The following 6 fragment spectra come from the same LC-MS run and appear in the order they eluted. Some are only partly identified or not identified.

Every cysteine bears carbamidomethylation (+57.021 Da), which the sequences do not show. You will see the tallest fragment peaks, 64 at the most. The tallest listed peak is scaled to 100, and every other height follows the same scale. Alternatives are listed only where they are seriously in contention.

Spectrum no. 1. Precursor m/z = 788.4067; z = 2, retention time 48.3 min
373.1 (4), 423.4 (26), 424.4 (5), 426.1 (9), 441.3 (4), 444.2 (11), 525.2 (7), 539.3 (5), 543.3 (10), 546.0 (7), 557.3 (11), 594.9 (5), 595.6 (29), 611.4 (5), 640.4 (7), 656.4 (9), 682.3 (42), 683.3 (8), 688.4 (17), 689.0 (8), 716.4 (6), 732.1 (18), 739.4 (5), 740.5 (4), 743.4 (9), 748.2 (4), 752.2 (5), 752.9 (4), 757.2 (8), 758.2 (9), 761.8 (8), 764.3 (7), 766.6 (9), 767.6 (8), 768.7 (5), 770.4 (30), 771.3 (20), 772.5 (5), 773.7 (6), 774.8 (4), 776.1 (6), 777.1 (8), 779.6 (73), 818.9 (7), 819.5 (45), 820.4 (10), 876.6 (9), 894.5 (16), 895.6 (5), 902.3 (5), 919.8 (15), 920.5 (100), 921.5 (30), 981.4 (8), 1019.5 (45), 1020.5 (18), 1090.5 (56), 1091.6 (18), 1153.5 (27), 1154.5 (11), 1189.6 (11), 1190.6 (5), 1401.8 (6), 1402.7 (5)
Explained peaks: 423.4 -> y3, 424.4 -> y3 isotope, 539.3 -> b6-H2O, 546.0 -> y10 2+, 557.3 -> b6, 595.6 -> y11 2+, 656.4 -> b7, 682.3 -> y6, 683.3 -> y6 isotope, 688.4 -> y13 2+, 732.1 -> y14 2+, 739.4 -> b8-H2O, 779.6 -> precursor-H2O 2+, 819.5 -> y7, 820.4 -> y7 isotope, 894.5 -> b9, 895.6 -> b9 isotope, 920.5 -> y8, 921.5 -> y8 isotope, 981.4 -> b10, 1019.5 -> y9, 1090.5 -> y10, 1091.6 -> y10 isotope, 1153.5 -> b12, 1154.5 -> b12 isotope, 1189.6 -> y11, 1190.6 -> y11 isotope
Sequence: ISGEVAVTHSGDLER(+6.02)
Reliability: 99%

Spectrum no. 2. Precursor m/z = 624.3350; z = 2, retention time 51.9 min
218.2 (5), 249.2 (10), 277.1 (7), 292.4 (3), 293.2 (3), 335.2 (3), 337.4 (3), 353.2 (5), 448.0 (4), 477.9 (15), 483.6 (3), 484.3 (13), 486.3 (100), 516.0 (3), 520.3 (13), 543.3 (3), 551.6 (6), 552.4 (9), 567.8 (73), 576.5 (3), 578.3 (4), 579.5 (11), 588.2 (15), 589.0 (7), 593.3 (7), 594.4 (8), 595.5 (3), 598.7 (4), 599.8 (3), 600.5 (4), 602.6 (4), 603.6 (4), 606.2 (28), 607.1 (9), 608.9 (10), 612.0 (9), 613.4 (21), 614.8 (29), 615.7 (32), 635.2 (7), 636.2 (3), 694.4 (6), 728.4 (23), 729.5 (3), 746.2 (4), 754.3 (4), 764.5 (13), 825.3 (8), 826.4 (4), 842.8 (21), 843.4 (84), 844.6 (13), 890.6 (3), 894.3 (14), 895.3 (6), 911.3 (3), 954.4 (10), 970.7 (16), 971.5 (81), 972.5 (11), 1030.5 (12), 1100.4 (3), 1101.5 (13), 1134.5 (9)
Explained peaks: 249.2 -> a2, 277.1 -> b2, 335.2 -> y3-H2O, 353.2 -> y3, 486.3 -> y8 2+, 520.3 -> b4, 567.8 -> y9 2+, 615.7 -> precursor-H2O 2+, 728.4 -> y6, 729.5 -> y6 isotope, 954.4 -> y8-NH3, 971.5 -> y8, 972.5 -> y8 isotope, 1134.5 -> y9
Sequence: IYNEFLDLSK(+6.02)
Reliability: 35%

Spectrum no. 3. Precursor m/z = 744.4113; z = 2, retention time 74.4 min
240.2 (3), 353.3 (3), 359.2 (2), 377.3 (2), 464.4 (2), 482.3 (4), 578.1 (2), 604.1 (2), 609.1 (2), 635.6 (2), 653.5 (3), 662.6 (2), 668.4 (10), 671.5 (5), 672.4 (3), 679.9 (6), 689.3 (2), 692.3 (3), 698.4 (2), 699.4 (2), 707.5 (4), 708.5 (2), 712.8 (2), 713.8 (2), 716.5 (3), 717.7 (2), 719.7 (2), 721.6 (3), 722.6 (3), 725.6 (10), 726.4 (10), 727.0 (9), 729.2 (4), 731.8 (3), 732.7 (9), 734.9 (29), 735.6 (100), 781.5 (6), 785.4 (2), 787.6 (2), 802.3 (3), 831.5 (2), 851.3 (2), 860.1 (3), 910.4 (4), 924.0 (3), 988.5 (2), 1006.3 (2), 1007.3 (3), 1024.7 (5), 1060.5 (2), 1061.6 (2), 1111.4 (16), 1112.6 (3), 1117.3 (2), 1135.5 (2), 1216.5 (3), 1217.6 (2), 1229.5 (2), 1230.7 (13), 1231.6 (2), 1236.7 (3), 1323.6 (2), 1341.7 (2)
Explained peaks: 240.2 -> y2, 353.3 -> y3, 377.3 -> b3, 482.3 -> y4, 668.4 -> y5, 679.9 -> y11 2+, 707.5 -> b6, 735.6 -> precursor-H2O 2+, 781.5 -> y6, 802.3 -> b7-H2O, 910.4 -> y7, 988.5 -> b8-H2O, 1024.7 -> y8, 1111.4 -> y9, 1135.5 -> b9, 1230.7 -> b10-H2O
Sequence: EK(+6.02)LSNEIWELSK(+6.02)
Reliability: 99%

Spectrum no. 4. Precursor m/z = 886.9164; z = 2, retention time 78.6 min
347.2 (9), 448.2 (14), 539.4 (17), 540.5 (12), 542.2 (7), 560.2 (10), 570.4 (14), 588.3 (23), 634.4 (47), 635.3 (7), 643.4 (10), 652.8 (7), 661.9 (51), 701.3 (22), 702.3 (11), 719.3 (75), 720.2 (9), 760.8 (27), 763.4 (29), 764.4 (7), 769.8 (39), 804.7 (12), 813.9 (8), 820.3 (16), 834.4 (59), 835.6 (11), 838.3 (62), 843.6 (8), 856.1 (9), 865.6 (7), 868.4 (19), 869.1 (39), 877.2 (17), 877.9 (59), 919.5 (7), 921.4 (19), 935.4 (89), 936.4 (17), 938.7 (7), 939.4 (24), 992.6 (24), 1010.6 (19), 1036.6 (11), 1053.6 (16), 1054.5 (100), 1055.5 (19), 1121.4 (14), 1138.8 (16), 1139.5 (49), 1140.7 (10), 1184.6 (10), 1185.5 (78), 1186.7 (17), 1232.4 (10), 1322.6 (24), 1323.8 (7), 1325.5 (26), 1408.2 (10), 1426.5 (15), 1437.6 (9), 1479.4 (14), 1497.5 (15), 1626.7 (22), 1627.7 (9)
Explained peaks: 560.2 -> a5, 570.4 -> b5-H2O, 588.3 -> b5, 652.8 -> y11-H2O 2+, 661.9 -> y11 2+, 701.3 -> b6-H2O, 702.3 -> b6-H2O isotope, 719.3 -> b6, 720.2 -> b6 isotope, 769.8 -> y13 2+, 843.6 -> y14 2+, 877.9 -> precursor-H2O 2+, 1036.6 -> y9-H2O, 1054.5 -> y9, 1055.5 -> y9 isotope, 1185.5 -> y10, 1186.7 -> y10 isotope, 1322.6 -> y11, 1323.8 -> y11 isotope, 1437.6 -> y12
Sequence: SFTDHMLTAEWTAEK(+6.02)
Reliability: 80%

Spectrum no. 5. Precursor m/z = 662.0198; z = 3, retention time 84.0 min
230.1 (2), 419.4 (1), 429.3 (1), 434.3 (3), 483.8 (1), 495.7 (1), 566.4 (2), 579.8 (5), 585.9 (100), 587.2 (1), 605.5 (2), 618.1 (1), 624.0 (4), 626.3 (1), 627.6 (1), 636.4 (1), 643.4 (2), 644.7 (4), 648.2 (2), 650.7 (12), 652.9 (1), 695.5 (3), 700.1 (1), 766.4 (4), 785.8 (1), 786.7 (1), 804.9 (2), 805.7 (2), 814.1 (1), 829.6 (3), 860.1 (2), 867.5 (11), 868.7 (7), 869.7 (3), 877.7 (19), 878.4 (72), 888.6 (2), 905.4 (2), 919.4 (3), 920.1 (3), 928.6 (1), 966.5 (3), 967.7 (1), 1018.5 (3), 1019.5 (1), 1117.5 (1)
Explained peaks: 230.1 -> b2, 434.3 -> y7 2+, 585.9 -> y15 3+, 624.0 -> y16 3+, 695.5 -> y5, 766.4 -> y6, 829.6 -> y14 2+, 860.1 -> b15 2+, 867.5 -> y7, 878.4 -> y15 2+, 905.4 -> b8, 966.5 -> y8, 1018.5 -> b9, 1019.5 -> b9 isotope
Sequence: NDPSLDK(+6.02)EIVTAEHYLK(+6.02)
Reliability: 99%

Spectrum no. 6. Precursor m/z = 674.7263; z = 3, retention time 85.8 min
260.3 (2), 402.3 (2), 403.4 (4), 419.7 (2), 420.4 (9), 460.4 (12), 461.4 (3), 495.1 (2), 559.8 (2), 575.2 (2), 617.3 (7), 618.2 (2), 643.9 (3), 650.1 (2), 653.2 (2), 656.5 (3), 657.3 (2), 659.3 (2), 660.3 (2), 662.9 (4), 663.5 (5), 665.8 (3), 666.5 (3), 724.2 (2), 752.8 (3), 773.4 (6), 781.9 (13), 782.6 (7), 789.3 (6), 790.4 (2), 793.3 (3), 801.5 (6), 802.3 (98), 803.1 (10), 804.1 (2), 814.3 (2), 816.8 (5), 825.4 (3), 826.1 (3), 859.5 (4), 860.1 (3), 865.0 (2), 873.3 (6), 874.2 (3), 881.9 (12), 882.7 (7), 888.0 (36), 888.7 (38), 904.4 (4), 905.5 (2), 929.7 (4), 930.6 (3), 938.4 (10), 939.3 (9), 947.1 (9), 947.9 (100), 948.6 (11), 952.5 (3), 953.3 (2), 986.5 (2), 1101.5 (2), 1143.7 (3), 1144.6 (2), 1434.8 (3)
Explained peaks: 260.3 -> y2, 460.4 -> y4, 461.4 -> y4 isotope, 781.9 -> b13 2+, 881.9 -> b15 2+, 947.1 -> y16 2+, 986.5 -> b8-H2O
Sequence: QKFKHSFTSPIFISLLK with an M+1 precursor
Reliability: 60%

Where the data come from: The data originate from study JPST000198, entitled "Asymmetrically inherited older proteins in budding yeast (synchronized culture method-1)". Organism(s): Saccharomyces cerevisiae. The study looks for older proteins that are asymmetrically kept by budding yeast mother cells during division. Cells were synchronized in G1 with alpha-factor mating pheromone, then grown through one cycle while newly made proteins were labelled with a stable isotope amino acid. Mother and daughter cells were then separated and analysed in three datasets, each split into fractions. The sample: material: daughter cells; treatment: alpha-factor synchronization; time: one cell cycle after G1 release; fraction: fraction 5. Proteins were cut into peptides with trypsin. Measured on LTQ Orbitrap. Fragment m/z values are accurate only to about 0.5.